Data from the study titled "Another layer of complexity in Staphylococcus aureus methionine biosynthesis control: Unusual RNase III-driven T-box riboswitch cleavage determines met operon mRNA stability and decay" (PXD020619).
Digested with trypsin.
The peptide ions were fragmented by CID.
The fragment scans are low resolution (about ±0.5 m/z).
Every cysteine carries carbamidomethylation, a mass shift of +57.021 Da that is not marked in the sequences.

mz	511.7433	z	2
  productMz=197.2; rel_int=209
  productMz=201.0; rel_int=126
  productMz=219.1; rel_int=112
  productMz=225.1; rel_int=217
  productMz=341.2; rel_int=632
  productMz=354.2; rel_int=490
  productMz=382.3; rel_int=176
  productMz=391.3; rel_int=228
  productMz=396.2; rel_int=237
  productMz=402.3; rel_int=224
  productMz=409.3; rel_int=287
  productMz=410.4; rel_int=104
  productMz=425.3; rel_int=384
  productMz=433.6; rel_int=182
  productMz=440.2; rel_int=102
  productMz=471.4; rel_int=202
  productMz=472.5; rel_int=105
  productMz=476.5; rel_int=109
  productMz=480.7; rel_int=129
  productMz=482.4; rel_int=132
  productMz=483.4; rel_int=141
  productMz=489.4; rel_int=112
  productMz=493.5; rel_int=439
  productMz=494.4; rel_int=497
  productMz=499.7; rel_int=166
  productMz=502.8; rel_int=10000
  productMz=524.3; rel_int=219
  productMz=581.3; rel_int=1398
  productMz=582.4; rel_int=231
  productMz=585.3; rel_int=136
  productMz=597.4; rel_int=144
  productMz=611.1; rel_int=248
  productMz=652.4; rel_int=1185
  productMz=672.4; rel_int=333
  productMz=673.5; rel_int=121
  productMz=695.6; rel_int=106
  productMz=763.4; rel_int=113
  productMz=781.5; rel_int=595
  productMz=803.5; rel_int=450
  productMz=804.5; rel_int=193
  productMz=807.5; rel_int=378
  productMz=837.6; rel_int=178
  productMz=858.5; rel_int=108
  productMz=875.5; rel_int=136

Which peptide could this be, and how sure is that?
QIEAGDFDK, 99%

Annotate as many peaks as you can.
b2-NH3 225.1 | b3-NH3 354.2 | y3 409.3 | y3 M+1 410.4 | b4-NH3 425.3 | a5 471.4 | p-H2O++ 502.8 | y4 524.3 | y5 581.3 | y5 M+1 582.4 | y6 652.4 | y7 781.5

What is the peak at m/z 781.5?
The peak at m/z 781.5 is y7: the last 7 residues (EAGDFDK), charge 1+.

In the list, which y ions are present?
y3, y4, y5, y6 and y7.

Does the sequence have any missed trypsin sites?
Missed cleavages: none.

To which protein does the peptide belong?
5-methyltetrahydropteroyltriglutamate--homocysteine methyltransferase (metE, A6QE38), residues 269 to 277.